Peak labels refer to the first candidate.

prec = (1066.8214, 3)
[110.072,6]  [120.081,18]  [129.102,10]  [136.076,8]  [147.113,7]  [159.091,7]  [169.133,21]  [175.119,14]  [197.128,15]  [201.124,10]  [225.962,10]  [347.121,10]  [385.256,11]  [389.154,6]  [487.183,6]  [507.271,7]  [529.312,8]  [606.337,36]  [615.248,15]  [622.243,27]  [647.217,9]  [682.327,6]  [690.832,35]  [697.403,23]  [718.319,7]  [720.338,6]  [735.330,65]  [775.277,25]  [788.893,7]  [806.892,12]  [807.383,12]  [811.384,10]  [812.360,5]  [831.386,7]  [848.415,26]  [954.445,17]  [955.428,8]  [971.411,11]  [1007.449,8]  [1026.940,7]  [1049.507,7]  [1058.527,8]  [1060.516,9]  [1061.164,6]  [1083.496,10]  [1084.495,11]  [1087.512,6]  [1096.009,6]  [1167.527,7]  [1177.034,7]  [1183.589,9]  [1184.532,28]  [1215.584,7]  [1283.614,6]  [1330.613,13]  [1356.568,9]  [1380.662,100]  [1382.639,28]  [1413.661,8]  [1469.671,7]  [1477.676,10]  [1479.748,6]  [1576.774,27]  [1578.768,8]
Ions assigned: 175.119 (y1 +R), 720.338 (y6), 807.383 (y7 +S), 954.445 (y8 +F), 1083.496 (y9 +E), 1184.532 (y10 +T), 1283.614 (y11 +V), 1380.662 (y12 +P), 690.832 (y12++), 1479.748 (y13 +V), 1576.774 (y14 +P), 788.893 (y14++), 1096.009 (y19++), 347.121 (b3 +[Carbamidomethyl]-SSD), 622.243 (b5 +FQ), 735.330 (b6 +L), 848.415 (b7 +I), 1167.527 (y10-NH3), 682.327 (y12-NH3++), 1087.512 (y19-NH3++), 831.386 (b7-NH3), 1061.164 (precursor-NH3+++), 169.133 (int PV-CO), 197.128 (int PV), 201.124 (int VT), 487.183 (int PEME), 615.248 (int PEMEQ), 120.081 (immonium F), 1084.495 (y9 iso1)
Hits: {"[Carbamidomethyl]-SSDFQLIC[Carbamidomethyl]PEMEQPVPVTEFSSC[Carbamidomethyl]NLAR": "70%"}

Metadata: The sample under study is from Scophthalmus maximus. Proteins were proteolysed with trypsin. Spectra were acquired by HCD fragmentation; the instrument was Q Exactive HF.